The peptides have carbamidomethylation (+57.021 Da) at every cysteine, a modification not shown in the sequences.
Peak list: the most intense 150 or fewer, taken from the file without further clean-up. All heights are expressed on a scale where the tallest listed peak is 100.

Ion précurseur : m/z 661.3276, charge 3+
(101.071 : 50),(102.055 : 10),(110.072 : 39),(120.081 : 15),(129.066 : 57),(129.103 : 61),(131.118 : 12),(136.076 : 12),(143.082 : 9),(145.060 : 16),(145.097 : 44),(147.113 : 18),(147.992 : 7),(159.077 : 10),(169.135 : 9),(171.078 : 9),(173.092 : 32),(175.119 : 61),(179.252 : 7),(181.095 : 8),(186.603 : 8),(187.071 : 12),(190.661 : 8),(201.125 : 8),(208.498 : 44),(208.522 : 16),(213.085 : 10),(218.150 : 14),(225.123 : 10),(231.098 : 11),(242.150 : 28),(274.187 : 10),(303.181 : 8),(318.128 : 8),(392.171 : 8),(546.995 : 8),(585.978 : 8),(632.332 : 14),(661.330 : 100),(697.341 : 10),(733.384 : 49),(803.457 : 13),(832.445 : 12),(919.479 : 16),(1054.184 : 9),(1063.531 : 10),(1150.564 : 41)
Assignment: LM(+15.99)RSRTASGSSVTSLEGAR
Certainty: 90%
Chemical formula: C78H140N28O30S
Calculated mass: 1981.0011 Da
Explained intensity: 22%
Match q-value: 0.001
Residues the ladder does not order: L1-A7, G9-S10, S14-E16, G17-A18
Marked peaks: 102.06 (immonium E), 175.12 (y1+), 303.18 (y3+), 632.33 (y6+), 733.38 (y7+), 832.45 (b7+), 919.48 (b8+), 1063.53 (b10+), 1150.56 (b11+)

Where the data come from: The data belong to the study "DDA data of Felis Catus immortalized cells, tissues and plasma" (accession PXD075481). The sample is from Felis catus. Sample conditions: material: brain tissue; health: healthy. Protease used: trypsin. Instrument = Q Exactive HF; fragmentation = HCD.